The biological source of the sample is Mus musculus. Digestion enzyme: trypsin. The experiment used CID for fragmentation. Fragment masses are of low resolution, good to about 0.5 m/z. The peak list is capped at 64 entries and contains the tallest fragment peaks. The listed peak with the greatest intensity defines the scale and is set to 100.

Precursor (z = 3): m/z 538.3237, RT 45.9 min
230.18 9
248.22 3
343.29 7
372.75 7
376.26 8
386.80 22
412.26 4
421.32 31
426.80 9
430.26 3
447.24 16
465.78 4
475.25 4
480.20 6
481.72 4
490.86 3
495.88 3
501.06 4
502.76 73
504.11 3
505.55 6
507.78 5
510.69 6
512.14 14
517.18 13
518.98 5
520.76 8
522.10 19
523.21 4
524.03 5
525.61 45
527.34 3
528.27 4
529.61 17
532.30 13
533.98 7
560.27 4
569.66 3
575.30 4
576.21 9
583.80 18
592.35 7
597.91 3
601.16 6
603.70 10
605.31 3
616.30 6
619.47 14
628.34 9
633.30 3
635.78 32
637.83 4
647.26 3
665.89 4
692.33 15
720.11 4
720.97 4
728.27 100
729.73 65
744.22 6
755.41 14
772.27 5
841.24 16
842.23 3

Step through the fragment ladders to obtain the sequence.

The 3+ precursor ion, m/z 538.3237, has neutral mass 1611.949 Da.

From a start of water plus a proton (19.018), the y ions read from the C-terminal end:
y1 376.26: +357.24 = K(+229.16)
y2 447.24: +70.98 = A
y3 576.21: +128.97 = E
y4 647.26: +71.05 = A
y6 841.24: +193.98 = a gap that could be G + H, or P + P
Beyond the last y ion, up to the whole peptide (MH+): 771.72 = a gap, left open

b ladder, read from the N-terminal end, beginning with a proton (1.007):
b1 343.29: +342.28 = L/I with the terminal +229.16
b3 616.30: +273.01 = a gap that could be C(+57.02) + L/I, or S + W
b4 772.27: +155.97 = R

From these steps alone: [+229.1629]-L[273.01 Da]R[193.98 Da]AEAK[+229.1629]. I and L are not distinguished.

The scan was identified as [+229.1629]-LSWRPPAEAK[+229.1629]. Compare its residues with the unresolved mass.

273.01: SW, 273.111 by calculation
193.98: PP, 194.106 by calculation
Calculated mass 1611.950 Da; observed 1611.949 Da.

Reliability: 0.99
Annotation: y9²⁺ (635.78), y6²⁺ (421.32), b4²⁺ (386.80), y2 (447.24), y6 (841.24), b4-NH3 (755.41), b9²⁺ (619.47), p-H2O³⁺ (532.30), y3 (576.21), y1 (376.26), y8²⁺ (592.35), b1 (343.29), y5²⁺ (372.75), b3 (616.30), b4 (772.27), y4 (647.26), y6 M+1 (842.23)